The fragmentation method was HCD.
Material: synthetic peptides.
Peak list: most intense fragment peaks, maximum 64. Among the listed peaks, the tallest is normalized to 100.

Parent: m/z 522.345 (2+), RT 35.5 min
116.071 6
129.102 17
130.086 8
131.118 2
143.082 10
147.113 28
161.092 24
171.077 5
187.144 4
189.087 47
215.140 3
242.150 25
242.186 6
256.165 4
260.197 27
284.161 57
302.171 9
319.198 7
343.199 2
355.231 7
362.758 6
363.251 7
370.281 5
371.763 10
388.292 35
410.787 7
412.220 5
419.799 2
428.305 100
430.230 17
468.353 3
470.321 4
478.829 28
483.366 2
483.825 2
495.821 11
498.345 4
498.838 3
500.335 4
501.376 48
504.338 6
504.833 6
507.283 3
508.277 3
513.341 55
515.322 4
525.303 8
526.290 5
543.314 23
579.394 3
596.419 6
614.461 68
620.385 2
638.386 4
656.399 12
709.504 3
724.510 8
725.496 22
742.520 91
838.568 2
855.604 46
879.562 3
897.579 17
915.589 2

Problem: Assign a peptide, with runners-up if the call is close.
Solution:
* STIQLIKLK, probability 99%

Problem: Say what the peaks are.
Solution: 147.113 = y1, 260.197 = y2, 388.292 = y3, 501.376 = y4, 614.461 = y5, 742.520 = y6, 371.763 = y6 2+, 855.604 = y7, 428.305 = y7 2+, 478.829 = y8 2+, 189.087 = b2, 302.171 = b3, 430.230 = b4, 543.314 = b5, 656.399 = b6, 897.579 = b8, 129.102 = y1-H2O, 130.086 = y1-NH3, 242.186 = y2-H2O, 370.281 = y3-H2O, 483.366 = y4-H2O, 725.496 = y6-NH3, 363.251 = y6-NH3 2+, 171.077 = b2-H2O, 284.161 = b3-H2O, 412.220 = b4-H2O, 525.303 = b5-H2O, 526.290 = b5-NH3, 638.386 = b6-H2O, 879.562 = b8-H2O, 161.092 = a2, 515.322 = a5, 513.341 = precursor-H2O 2+, 187.144 = int TI-CO, 215.140 = int TI, 242.150 = int IQ, 343.199 = int TIQ, 468.353 = int LIKL

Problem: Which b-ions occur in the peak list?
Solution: b2, b3, b4, b5, b6 and b8.

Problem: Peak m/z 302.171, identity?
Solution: The ion b3 gives the peak at m/z 302.171; it corresponds to the first 3 residues (STI), charge 1+.